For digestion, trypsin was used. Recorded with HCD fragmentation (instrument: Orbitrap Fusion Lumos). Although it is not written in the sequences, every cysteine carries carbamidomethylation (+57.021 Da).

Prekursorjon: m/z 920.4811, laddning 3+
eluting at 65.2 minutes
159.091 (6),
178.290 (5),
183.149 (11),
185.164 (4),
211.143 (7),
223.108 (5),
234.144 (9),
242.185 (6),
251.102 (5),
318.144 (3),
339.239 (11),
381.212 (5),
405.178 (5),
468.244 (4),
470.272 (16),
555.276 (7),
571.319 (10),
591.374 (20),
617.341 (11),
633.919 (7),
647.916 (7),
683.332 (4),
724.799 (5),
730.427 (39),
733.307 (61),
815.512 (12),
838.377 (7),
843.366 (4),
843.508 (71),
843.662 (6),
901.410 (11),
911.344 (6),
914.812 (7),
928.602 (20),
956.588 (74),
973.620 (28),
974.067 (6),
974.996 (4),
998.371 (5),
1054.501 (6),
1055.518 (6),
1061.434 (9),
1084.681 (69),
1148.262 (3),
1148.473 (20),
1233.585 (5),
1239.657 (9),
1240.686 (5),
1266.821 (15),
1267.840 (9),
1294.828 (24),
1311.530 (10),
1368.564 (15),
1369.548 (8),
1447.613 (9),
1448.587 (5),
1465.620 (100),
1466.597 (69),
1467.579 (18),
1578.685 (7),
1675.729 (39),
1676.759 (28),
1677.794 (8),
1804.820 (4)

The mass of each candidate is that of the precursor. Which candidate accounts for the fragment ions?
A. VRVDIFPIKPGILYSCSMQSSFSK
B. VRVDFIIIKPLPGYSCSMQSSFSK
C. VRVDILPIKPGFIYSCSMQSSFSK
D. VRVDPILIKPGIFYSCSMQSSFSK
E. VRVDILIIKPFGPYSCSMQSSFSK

Answer B: VRVDFIIIKPLPGYSCSMQSSFSK.

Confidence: firm, 99%
Labelled peaks: 1465.620 (y13+) | 956.588 (b8+) | 843.508 (b7+) | 1084.681 (b9+) | 733.307 (y13++) | 730.427 (b6+) | 1675.729 (y15+) | 1294.828 (b11+) | 591.374 (b10++) | 1148.473 (y10+) | 928.602 (a8+) | 470.272 (b4+) | 1266.821 (a11+) | 1368.564 (y12+) | 815.512 (a7+) | 183.149 (internal-PL-CO) | 339.239 (internal-IKP) | 901.410 (y8+) | 617.341 (b5+) | 1311.530 (y11+) | 234.144 (y2+) | 1447.613 (y13-H2O+) | 1061.434 (y9+) | 838.377 (y15++) | 914.812 (precursor-NH3+++) | 555.276 (y5+) | 647.916 (b11++) | 211.143 (internal-PL) | 1578.685 (y14+) | 242.185 (internal-IK) | 1448.587 (y13-NH3+) | 381.212 (y3+) | 251.102 (internal-YS) | 405.178 (internal-PGYS) | 223.108 (internal-YS-CO) | 724.799 (y13-NH3++) | 468.244 (y4+) | 683.332 (y6+) | 318.144 (internal-PGY)